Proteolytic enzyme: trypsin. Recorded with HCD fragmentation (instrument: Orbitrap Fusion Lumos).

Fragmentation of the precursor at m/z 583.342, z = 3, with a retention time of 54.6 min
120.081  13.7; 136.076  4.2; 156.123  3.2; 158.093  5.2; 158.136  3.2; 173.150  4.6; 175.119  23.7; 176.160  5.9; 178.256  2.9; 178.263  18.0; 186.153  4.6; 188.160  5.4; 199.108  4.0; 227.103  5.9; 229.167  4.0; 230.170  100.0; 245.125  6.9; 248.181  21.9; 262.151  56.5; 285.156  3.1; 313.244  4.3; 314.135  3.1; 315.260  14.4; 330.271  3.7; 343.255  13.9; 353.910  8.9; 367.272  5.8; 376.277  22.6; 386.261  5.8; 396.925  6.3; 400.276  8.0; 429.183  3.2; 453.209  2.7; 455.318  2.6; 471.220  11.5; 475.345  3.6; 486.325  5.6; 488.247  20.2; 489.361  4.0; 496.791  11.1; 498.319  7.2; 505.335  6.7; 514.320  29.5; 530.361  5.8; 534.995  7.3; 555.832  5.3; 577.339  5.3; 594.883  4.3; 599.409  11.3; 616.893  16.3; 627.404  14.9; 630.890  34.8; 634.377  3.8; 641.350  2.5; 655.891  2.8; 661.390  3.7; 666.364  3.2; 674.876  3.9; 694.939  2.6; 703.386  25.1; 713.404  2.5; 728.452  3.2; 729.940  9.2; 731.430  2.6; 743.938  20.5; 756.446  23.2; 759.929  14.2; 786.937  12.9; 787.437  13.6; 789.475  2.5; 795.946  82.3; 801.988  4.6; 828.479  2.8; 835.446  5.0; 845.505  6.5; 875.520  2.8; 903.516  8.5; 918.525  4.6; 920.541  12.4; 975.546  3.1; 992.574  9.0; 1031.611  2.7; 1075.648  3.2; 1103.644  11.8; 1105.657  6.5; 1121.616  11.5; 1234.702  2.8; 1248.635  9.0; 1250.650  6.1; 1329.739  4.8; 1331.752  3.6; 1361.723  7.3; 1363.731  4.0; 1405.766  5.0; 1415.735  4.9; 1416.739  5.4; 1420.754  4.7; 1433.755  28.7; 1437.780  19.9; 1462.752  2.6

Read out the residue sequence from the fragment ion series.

In neutral form, the 3+ precursor at m/z 583.342 has a mass of 1747.004 Da.

Here is the y series, read from the C-terminus and starting from water plus a proton (19.018):
y1 175.119: +156.101 = R
y2 262.151: +87.032 = S
y4 488.247: +226.096 = possibly E + P (order not shown)
y5 845.505: +357.258 = K(+229.16)
y6 992.574: +147.069 = F
y7 1121.616: +129.042 = E
y8 1234.702: +113.086 = L/I
y10 1405.766: +171.064 = possibly G + N (order not shown)
The whole peptide (MH+) lies 342.25 above the last y ion, matching L/I with the terminal +229.16

Start at 1.007 (a proton) and follow the b series from the N-terminus:
b1 343.255: +342.248 = L/I with the terminal +229.16
b2 400.276: +57.021 = G
b3 514.320: +114.044 = N
b4 627.404: +113.084 = L/I
b5 756.446: +129.042 = E
b6 903.516: +147.070 = F

From these steps alone: (+229.16)-LGNLEFK(+229.16)[226.096 Da]SR. L = Leu or Ile.

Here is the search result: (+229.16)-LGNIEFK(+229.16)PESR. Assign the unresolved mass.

226.096: PE, 226.095 by calculation
Total: 1747.003 Da calculated, 1747.004 Da from the precursor.

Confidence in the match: very strong
Fragment annotation:
ion	m/z
y1	175.119
y2	262.151
y4	488.247
y5	845.505
y6	992.574
y6^2	496.791
y7	1121.616
y8	1234.702
y9^2	674.876
y10	1405.766
y10^2	703.386
b1	343.255
b2	400.276
b3	514.320
b4	627.404
b5	756.446
b6	903.516
b7^2	630.890
b9^2	743.938
y1-17	158.093
y2-17	245.125
y4-17	471.220
y5-17	828.479
y6-17	975.546
y9-17^2	666.364
a1	315.260
a3	486.325
a4	599.409
a5	728.452
a6	875.520
parent-18^3	577.339
internal GNI	285.156
internal PES	314.135
internal EFK(+229.16)	634.377
internal EFK(+229.16)P	731.430
imm(F)	120.081
cleaved tag	230.170